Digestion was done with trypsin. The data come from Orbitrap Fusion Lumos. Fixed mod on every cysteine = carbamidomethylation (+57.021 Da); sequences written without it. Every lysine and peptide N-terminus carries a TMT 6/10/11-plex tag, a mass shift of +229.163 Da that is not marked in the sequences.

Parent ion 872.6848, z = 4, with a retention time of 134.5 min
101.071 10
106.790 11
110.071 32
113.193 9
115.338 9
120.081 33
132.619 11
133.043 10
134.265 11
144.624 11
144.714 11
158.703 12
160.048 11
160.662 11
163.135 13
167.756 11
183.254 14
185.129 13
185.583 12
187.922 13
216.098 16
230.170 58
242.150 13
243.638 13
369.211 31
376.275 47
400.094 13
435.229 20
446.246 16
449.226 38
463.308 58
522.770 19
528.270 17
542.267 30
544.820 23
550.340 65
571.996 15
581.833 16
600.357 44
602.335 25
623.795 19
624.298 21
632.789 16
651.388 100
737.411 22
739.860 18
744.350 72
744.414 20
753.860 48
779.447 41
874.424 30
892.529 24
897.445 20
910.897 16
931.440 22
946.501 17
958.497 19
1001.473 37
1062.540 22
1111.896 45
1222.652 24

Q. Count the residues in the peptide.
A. Number of residues: 27.

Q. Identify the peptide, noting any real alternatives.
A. GDVVHCWYTGTLQDGTVFDTNIQTSSK 0.99

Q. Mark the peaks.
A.
mz,ion
376.275,y1
463.308,y2
550.340,y3
651.388,y4
779.447,y5
892.529,y6
1222.652,y9
600.357,b4
737.411,b5
369.211,b5²⁺
897.445,b6
449.226,b6²⁺
542.267,b7²⁺
623.795,b8²⁺
931.440,b14²⁺
1062.540,y18-NH3²⁺
744.350,b11-H2O²⁺
1001.473,b16-H2O²⁺
216.098,internal TN
242.150,internal LQ
101.071,imm. Q
110.071,imm. H
120.081,imm. F
133.043,imm. C(cam)
230.170,tag ion
624.298,b8²⁺ 13C

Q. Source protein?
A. peptidylprolyl isomerase (FKBP3, A0ABI7WIB1), residues 128 to 154.